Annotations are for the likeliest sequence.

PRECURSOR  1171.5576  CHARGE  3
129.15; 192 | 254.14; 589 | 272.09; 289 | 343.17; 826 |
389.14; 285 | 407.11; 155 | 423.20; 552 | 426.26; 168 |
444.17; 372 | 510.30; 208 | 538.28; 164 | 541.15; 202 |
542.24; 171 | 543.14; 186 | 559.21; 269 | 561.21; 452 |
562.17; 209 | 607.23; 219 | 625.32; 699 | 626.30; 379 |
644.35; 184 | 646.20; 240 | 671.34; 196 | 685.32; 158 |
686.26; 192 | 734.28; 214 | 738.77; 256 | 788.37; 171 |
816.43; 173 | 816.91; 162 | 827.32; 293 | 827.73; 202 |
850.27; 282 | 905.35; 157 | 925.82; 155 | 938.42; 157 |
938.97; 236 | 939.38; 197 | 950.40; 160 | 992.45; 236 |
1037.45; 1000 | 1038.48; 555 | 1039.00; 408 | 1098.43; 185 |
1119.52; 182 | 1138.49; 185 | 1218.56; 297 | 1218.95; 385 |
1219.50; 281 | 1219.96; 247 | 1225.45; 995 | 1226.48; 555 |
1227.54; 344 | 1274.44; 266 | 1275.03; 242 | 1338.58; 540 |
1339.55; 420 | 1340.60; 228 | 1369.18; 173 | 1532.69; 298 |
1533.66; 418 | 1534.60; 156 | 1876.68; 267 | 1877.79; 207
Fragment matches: 423.20 is y3+ +FTR, 538.28 is y4+ +D, 625.32 is y5+ +S, 827.32 is y7+ +SD, 1037.45 is y9+ +PI, 1138.49 is y10+ +T, 1225.45 is y11+ +S, 1338.58 is y12+ +L, 1532.69 is y14+ +GH, 816.43 is y15++ +V, 938.42 is y17++ +PF, 1218.95 is y22++, 272.09 is b2+ +(ac)-TQ, 343.17 is b3+ +A, 444.17 is b4+ +T, 559.21 is b5+ +D, 646.20 is b6+ +S, 850.27 is b8+ +GF, 992.45 is b28+++, 607.23 is y5-H2O+, 254.14 is b2-H2O+, 541.15 is b5-H2O+, 685.32 is b7-H2O+, 686.26 is b7-NH3+, 626.30 is y5+ 13C, 1038.48 is y9+ 13C, 1226.48 is y11+ 13C, 1339.55 is y12+ 13C
Candidates:
1. (ac)-TQATDSGFVQPYKGDPFVGHLSTPISDSDFTR | almost certain
Molecular formula: C156H230N40O53; Precursor error: -0.6 ppm; Matched intensity: 58%; Backbone bonds with an ion: 18 of 31; Protein match: Photosystem I reaction center subunit XI (psaL, Q116L4); Observed mass: 3511.651 Da

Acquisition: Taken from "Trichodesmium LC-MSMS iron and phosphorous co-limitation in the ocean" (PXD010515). Taxonomy: Trichodesmium erythraeum IMS101. Protease used: trypsin. Spectra from Orbitrap Fusion. The fragment scans are low resolution (about ±0.5 m/z).